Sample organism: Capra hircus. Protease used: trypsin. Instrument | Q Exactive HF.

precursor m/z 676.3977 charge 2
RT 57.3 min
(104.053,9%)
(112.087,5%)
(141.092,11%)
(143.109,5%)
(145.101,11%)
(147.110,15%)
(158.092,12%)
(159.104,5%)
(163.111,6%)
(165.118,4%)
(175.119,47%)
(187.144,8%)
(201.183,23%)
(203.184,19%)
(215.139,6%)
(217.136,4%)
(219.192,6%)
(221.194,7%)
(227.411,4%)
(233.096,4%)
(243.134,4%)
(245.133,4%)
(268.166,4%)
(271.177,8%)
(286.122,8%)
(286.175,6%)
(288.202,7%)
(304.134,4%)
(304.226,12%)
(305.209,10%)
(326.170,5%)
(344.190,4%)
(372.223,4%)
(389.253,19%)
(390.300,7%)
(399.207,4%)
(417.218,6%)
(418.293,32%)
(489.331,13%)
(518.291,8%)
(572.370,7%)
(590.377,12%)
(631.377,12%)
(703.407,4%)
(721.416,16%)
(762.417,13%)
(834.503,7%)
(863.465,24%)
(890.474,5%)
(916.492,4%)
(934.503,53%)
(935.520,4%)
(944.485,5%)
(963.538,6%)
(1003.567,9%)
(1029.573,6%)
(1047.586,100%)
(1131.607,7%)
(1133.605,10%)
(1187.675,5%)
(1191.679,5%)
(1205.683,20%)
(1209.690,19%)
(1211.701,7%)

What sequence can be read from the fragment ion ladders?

With a charge of 2+, the precursor at m/z 676.3977 amounts to 1350.781 Da as a neutral molecule.

Start at 19.018 (water plus a proton) and follow the y series from the C-terminus:
y1 175.119: +156.101 = R
y2 288.202: +113.083 = L/I
y3 389.253: +101.051 = T
y4 518.291: +129.038 = E
y5 631.377: +113.086 = L/I
y6 762.417: +131.040 = M
y7 863.465: +101.048 = T
y8 934.503: +71.038 = A
Gap between the last y ion and the whole peptide (MH+): 417.29 = L/I with the terminal +304.21

b series (read from the N-terminus; start 1.007, a proton):
b1 418.293: +417.286 = L/I with the terminal +304.21
b2 489.331: +71.038 = A
b3 590.377: +101.046 = T
b4 721.416: +131.039 = M
b5 834.503: +113.087 = L/I
b6 963.538: +129.035 = E
Final b -> MH+ less water: 370.24 = an unassigned stretch

The match is [+304.2054]-LATMLETLR (calculated mass 1350.785 Da). Caveat: nothing in these steps tells L from I.

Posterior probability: 99%
What each peak is:
104.053 → immonium M
112.087 → immonium R-NH3
158.092 → y1-NH3
175.119 → y1
187.144 → int(TL-CO)
215.139 → int(TL)
217.136 → int(ML-CO)
233.096 → int(TM)
243.134 → int(LE)
245.133 → int(ML)
271.177 → y2-NH3
286.122 → int(ATM-H2O)
288.202 → y2
304.134 → int(ATM)
372.223 → y3-NH3
389.253 → y3
390.300 → a1
417.218 → int(ATML)
418.293 → b1
489.331 → b2
518.291 → y4
572.370 → b3-H2O
590.377 → b3
631.377 → y5
703.407 → b4-H2O
721.416 → b4
762.417 → y6
834.503 → b5
863.465 → y7
916.492 → y8-H2O
934.503 → y8
963.538 → b6